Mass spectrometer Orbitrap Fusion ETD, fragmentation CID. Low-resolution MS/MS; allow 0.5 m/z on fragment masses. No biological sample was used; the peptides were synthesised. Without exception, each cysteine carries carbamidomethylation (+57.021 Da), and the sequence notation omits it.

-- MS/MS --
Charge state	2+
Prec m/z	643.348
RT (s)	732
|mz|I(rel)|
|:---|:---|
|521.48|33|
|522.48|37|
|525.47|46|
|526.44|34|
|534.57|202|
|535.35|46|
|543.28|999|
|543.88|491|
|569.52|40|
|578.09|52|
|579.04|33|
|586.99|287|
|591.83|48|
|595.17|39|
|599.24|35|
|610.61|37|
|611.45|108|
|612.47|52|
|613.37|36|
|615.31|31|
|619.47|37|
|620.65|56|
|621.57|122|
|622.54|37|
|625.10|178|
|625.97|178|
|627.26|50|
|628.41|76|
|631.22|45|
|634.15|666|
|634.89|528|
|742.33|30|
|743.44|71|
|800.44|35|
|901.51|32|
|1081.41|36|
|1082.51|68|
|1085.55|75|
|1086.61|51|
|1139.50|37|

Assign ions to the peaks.
543.28 y6
800.44 y8 +RT
901.51 y9 +T
1085.55 y11 +PS
586.99 y12²⁺ +S
743.44 b7
1082.51 b11
1139.50 b12 +G
627.26 y7-NH3
534.57 y11-H2O²⁺
634.15 precursor-H2O²⁺
1086.61 y11+i

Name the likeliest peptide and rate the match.
  ISPSTRTPGGQGK (firm)